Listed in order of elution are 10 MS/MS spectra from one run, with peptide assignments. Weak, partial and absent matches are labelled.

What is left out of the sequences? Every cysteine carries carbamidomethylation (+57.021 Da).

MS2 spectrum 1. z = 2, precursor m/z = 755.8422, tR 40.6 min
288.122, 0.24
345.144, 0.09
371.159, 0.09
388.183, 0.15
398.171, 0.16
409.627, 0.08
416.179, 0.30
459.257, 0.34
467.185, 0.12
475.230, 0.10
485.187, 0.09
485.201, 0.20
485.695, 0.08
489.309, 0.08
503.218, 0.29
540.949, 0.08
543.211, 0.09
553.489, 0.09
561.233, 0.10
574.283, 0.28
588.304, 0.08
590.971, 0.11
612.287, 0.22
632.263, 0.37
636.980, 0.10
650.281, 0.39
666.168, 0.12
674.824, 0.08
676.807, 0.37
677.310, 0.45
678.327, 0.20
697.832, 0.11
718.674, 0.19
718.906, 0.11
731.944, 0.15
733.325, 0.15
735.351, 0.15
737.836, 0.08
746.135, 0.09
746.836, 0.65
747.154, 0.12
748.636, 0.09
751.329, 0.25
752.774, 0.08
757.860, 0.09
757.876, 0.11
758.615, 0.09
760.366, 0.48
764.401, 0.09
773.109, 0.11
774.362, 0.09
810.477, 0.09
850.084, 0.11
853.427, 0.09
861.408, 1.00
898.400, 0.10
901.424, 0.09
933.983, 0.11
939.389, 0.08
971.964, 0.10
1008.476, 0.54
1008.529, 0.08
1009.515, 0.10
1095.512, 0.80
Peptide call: SAEGASFTWN(deam)PTGGK (prob. 0.99)
Precursor error: -2.5 ppm | Backbone bonds with an ion: 9 of 14
Fragment assignments: 459.257 = y5; 574.283 = y6; 760.366 = y7; 861.408 = y8; 1008.476 = y9; 1095.512 = y10; 612.287 = y12++; 676.807 = y13++; 288.122 = b3; 345.144 = b4; 416.179 = b5; 503.218 = b6; 650.281 = b7; 751.329 = b8; 398.171 = b5-H2O; 485.201 = b6-H2O; 632.263 = b7-H2O; 733.325 = b8-H2O; 388.183 = a5; 746.836 = parent-H2O++; 371.159 = int. N(deam)PTG; 677.310 = y13++ iso1

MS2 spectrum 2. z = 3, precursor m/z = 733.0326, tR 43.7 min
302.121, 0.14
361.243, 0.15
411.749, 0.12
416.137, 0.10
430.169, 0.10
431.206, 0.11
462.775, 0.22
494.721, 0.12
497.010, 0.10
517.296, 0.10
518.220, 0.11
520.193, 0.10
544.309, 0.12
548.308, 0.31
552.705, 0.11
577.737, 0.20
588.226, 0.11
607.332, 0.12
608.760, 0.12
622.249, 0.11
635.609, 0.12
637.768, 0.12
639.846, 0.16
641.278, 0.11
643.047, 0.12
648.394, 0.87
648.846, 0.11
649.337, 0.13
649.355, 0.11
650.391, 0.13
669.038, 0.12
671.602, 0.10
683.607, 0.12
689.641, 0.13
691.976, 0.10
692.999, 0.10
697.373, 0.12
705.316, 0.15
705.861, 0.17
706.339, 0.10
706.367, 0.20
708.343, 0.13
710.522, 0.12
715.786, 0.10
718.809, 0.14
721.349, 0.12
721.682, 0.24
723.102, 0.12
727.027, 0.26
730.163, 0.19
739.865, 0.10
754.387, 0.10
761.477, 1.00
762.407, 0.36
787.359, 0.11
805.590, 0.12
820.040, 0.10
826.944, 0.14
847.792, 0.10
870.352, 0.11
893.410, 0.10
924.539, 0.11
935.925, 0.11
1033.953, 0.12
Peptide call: SNENTQLNSNNGYLSTVTIK (prob. 0.90)
Precursor error: +4.6 ppm | Backbone bonds with an ion: 8 of 19 | Protein: Complement C3 (C3, Q2UVX4)
Fragment assignments: 361.243 = y3; 648.394 = y6; 761.477 = y7; 924.539 = y8; 462.775 = y8++; 548.308 = y10++; 648.846 = y12++; 705.861 = y13++; 762.407 = y14++; 787.359 = b7; 727.027 = parent-H2O+++; 430.169 = int. NSNN; 706.367 = y13++ iso1

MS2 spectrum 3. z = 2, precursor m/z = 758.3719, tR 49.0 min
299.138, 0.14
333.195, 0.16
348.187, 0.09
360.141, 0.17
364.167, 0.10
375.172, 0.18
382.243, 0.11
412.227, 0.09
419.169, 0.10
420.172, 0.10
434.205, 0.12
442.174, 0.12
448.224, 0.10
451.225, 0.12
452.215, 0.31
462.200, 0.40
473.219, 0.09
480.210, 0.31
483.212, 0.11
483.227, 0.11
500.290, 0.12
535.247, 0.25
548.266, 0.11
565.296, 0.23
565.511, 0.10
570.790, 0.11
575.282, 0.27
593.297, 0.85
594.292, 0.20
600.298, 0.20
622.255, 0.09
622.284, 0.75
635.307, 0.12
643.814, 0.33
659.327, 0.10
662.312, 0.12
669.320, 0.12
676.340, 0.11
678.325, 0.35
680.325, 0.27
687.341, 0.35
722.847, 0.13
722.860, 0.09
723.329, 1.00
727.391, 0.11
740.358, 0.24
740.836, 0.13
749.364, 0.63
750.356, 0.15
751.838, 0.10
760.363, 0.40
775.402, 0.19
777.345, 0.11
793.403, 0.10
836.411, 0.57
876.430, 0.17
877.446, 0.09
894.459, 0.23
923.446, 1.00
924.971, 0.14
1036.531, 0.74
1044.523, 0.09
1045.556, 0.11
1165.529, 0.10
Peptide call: AASSYLSLTSSDWK (prob. 0.99)
Precursor error: +2.6 ppm | Backbone bonds with an ion: 12 of 13
Fragment assignments: 333.195 = y2; 448.224 = y3; 535.247 = y4; 622.284 = y5; 723.329 = y6; 836.411 = y7; 923.446 = y8; 1036.531 = y9; 600.298 = y10++; 643.814 = y11++; 687.341 = y12++; 722.847 = y13++; 480.210 = b5; 593.297 = b6; 680.325 = b7; 793.403 = b8; 894.459 = b9; 635.307 = y11-NH3++; 678.325 = y12-H2O++; 299.138 = b4-H2O; 462.200 = b5-H2O; 575.282 = b6-H2O; 662.312 = b7-H2O; 775.402 = b8-H2O; 876.430 = b9-H2O; 1165.529 = b12-H2O; 452.215 = a5; 565.296 = a6; 749.364 = parent-H2O++

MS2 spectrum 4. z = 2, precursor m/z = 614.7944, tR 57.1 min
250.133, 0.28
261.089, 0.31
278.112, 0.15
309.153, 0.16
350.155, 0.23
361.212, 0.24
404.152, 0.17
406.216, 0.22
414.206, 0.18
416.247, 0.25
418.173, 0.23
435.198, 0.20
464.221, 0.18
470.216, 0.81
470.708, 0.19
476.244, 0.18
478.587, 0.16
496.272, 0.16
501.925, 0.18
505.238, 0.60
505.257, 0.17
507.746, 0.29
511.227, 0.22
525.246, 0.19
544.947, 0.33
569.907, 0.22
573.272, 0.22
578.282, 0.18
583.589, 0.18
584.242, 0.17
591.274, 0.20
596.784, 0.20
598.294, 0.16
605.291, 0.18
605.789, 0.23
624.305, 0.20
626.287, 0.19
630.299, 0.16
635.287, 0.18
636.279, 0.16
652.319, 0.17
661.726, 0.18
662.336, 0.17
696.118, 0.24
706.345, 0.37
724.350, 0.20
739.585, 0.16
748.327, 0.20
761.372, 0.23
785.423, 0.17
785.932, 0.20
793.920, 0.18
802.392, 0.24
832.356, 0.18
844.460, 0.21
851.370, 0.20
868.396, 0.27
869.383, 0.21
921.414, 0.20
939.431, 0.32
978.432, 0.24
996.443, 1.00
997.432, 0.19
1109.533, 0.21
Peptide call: NYAGVFTDAGLT (prob. 0.99)
Precursor error: -2.4 ppm | Backbone bonds with an ion: 8 of 11 | Protein: Complement C3 (C3, Q2UVX4)
Fragment assignments: 361.212 = y4; 476.244 = y5; 724.350 = y7; 278.112 = b2; 505.238 = b5; 652.319 = b6; 868.396 = b8; 939.431 = b9; 996.443 = b10; 1109.533 = b11; 706.345 = y7-H2O; 261.089 = b2-NH3; 635.287 = b6-NH3; 851.370 = b8-NH3; 921.414 = b9-H2O; 978.432 = b10-H2O; 605.789 = parent-H2O++

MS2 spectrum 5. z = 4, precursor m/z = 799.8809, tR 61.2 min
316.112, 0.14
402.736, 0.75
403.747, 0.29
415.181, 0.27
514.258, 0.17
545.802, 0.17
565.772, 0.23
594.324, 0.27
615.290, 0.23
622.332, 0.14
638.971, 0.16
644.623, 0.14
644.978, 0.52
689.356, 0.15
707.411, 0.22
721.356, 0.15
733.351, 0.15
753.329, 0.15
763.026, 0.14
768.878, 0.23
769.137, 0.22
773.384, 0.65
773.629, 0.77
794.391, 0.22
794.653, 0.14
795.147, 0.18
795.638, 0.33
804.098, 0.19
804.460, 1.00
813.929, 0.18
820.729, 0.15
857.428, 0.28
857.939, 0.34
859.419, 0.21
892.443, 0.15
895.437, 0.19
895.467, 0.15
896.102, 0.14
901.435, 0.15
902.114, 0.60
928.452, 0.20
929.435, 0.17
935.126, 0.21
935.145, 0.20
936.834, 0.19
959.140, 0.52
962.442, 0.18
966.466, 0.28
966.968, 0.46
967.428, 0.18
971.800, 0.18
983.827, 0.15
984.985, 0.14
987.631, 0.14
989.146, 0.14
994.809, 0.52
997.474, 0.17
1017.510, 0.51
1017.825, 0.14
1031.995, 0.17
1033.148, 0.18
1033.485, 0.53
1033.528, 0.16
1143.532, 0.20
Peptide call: VDAEVWKQGDTFSCM(diox)VGHEALPLAFTQK (prob. 0.30) or VDAEVW(diox)KQGDTFSCMVGHEALPLAFTQK (prob. 0.05)
Fragment assignments for the leading candidate: 594.324 = y5; 707.411 = y6; 804.460 = y7; 402.736 = y7++; 994.809 = y26+++; 1033.148 = y27+++; 415.181 = b4; 615.290 = b11++; 316.112 = int. DAE; 1033.485 = y27+++ iso1

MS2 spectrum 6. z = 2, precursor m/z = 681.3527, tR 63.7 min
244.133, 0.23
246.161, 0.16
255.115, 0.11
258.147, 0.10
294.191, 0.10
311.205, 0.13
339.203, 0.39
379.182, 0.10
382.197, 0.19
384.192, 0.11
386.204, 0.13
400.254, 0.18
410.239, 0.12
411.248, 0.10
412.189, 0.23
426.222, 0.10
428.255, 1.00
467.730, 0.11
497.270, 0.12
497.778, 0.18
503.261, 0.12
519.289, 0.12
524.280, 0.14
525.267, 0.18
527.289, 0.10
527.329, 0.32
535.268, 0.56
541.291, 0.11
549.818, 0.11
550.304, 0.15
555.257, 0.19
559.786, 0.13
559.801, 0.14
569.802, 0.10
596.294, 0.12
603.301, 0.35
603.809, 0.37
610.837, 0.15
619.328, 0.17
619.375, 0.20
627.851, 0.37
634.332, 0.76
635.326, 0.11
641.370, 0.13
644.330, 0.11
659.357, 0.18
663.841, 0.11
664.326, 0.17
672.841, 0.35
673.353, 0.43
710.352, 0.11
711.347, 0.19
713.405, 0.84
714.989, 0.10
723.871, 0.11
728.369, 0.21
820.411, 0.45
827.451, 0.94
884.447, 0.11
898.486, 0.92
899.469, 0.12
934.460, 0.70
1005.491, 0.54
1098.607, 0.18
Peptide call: unassigned

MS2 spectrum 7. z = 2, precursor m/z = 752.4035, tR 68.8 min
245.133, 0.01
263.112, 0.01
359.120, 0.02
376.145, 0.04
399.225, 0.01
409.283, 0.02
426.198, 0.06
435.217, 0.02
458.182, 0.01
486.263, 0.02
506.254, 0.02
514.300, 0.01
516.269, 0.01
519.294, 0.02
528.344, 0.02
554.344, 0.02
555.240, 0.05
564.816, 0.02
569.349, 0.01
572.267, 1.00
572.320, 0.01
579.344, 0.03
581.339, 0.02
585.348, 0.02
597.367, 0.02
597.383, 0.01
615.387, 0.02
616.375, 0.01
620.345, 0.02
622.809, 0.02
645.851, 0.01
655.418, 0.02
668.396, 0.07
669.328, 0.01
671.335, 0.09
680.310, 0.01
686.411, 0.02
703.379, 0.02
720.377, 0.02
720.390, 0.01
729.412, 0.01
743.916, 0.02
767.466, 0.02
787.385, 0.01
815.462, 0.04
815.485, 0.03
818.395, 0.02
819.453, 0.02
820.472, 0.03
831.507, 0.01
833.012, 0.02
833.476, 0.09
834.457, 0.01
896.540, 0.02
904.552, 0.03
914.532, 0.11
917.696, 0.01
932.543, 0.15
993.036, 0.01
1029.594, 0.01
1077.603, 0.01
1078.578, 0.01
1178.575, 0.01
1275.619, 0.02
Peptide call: IVTLTSAFVPVNDQ (prob. 0.90)
Precursor error: -3.7 ppm | Backbone bonds with an ion: 6 of 13 | Protein: Alpha-2-macroglobulin like 1 (A2ML1, F1MB32)
Fragment assignments: 376.145 = y3; 572.267 = y5; 671.335 = y6; 818.395 = y7; 528.344 = b5; 686.411 = b7; 833.476 = b8; 932.543 = b9; 1029.594 = b10; 359.120 = y3-NH3; 555.240 = y5-NH3; 409.283 = b4-H2O; 668.396 = b7-H2O; 815.462 = b8-H2O; 914.532 = b9-H2O; 904.552 = a9; 426.198 = int. PVND

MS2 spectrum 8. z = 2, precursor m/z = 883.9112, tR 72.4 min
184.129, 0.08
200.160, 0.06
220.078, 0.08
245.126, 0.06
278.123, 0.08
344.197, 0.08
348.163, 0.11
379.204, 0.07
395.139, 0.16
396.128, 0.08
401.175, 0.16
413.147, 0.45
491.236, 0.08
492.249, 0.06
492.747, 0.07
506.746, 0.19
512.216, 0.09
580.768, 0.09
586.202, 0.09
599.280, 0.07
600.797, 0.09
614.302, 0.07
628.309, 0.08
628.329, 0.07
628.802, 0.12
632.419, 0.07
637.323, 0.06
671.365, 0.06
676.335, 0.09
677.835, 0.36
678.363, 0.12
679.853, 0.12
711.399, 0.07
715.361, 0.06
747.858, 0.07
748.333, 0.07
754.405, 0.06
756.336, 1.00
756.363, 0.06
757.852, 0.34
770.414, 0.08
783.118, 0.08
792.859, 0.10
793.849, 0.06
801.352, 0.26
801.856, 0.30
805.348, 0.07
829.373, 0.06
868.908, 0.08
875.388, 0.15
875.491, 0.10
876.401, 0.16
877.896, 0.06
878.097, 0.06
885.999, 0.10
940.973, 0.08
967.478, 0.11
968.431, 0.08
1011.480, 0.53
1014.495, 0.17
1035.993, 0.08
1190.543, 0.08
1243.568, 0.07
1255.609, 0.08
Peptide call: RAPCNW(ox)PLPFVCSF (prob. 0.35)
Fragment assignments: 413.147 = y3; 512.216 = y4; 756.336 = y6; 599.280 = b5; 801.352 = b6; 1011.480 = b8; 1255.609 = b10; 628.309 = b10++; 677.835 = b11++; 757.852 = b12++; 395.139 = y3-H2O; 792.859 = b13-NH3++; 875.388 = parent-NH3++; 245.126 = int. PF; 344.197 = int. PFV

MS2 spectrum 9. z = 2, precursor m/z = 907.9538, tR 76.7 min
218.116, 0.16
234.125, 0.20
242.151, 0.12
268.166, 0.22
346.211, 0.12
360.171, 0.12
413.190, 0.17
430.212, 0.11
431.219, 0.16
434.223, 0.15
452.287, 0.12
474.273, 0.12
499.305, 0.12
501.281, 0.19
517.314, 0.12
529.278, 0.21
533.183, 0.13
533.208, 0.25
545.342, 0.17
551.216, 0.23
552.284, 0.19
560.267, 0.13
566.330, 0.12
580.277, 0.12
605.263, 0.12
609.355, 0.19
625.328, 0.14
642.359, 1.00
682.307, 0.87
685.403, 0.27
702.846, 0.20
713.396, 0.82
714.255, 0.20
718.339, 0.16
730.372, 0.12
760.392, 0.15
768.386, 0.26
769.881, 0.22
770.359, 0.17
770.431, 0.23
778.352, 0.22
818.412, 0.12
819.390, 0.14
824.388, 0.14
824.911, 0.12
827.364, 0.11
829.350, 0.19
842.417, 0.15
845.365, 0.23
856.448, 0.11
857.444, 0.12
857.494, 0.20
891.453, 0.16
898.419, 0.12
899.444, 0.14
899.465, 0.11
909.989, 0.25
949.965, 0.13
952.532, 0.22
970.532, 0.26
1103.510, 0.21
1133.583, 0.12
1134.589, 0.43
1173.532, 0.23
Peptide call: NFPAVLAGSLYTM(ox)SSQL (prob. 0.99)
Precursor error: +0.6 ppm | Backbone bonds with an ion: 9 of 16
Fragment assignments: 434.223 = y4; 682.307 = y6; 845.365 = y7; 1173.532 = y11; 430.212 = b4; 529.278 = b5; 642.359 = b6; 713.396 = b7; 770.431 = b8; 857.444 = b9; 970.532 = b10; 1133.583 = b11; 242.151 = y2-H2O; 827.364 = y7-H2O; 413.190 = b4-NH3; 625.328 = b6-NH3; 952.532 = b10-H2O; 234.125 = a2; 501.281 = a5; 685.403 = a7; 899.444 = parent-NH3++; 268.166 = int. PAV; 452.287 = int. PAVLA

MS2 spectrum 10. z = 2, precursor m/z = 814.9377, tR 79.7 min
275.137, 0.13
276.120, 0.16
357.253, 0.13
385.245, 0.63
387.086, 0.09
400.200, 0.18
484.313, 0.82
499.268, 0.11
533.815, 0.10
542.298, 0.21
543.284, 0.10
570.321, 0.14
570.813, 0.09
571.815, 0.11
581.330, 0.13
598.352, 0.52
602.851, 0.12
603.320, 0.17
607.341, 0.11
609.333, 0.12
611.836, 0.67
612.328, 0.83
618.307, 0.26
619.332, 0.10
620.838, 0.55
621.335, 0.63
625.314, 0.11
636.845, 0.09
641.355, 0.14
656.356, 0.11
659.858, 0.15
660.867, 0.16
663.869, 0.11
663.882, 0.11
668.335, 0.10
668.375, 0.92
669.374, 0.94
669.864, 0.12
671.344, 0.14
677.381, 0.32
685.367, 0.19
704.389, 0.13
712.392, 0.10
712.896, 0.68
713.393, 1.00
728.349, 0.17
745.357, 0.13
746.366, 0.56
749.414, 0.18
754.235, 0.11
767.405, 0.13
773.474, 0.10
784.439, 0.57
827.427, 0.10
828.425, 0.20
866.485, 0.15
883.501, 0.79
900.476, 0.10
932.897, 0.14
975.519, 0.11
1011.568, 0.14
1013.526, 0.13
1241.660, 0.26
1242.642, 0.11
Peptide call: VTALVNWVQQTLAAN(deam) (prob. 0.85) or VTALVNWVQQ(deam)TLAAN (prob. 0.10)
Precursor error: +2.4 ppm | Backbone bonds with an ion: 7 of 14
Fragment assignments for the leading candidate: 276.120 = y3; 618.307 = y6; 746.366 = y7; 385.245 = b4; 484.313 = b5; 598.352 = b6; 784.439 = b7; 883.501 = b8; 1011.568 = b9; 728.349 = y7-H2O; 827.427 = y8-H2O; 828.425 = y8-NH3; 581.330 = b6-NH3; 767.405 = b7-NH3; 866.485 = b8-NH3; 400.200 = int. VNW; 499.268 = int. VNWV

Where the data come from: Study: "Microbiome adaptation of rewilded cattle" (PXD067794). In terms of species, the sample is from Bos taurus. The study examines the gut microbiome of a herd of rewilded cattle foraging on forest plants, grasses and seaweeds, using metagenomics, metaproteomics and plant DNA sequencing. Faecal samples from one collection period were analysed by metaproteomics to see which forages are digested and how microbial functions look. Microbial cells washed off faeces with tert-butanol/Tween buffer, bead-beaten in SDS lysis buffer, cleaned by SDS-PAGE, in-gel trypsin digestion; nano-LC-MS/MS on a timsTOF Pro. Sample conditions: material: feces; setting: rewilded free-ranging herd, forest and coastal foraging; extract: microbial cell protein, in-gel tryptic digest. The digest was prepared with trypsin. Acquisition instrument: timsTOF Pro.